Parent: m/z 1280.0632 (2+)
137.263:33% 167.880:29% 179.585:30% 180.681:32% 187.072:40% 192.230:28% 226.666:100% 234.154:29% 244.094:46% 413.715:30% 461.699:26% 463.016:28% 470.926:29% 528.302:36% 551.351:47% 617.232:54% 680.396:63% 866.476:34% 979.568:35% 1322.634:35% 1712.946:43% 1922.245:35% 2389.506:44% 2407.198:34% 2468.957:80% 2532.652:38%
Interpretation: [TMTpro]-FVEWLQNAEEESESEGEEN (60%) or anything else (40%)
Fragment ions: y2-H2O at 244.094, b2 at 551.351, b3 at 680.396, b4 at 866.476, b5 at 979.568

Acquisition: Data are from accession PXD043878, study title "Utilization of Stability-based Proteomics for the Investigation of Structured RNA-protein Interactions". The sample under study is from Homo sapiens. Sample details: strain: LNCaP; material: nuclear lysate. The protein sample was treated with trypsin for digestion. MS/MS on Orbitrap Exploris 480, fragmentation by HCD.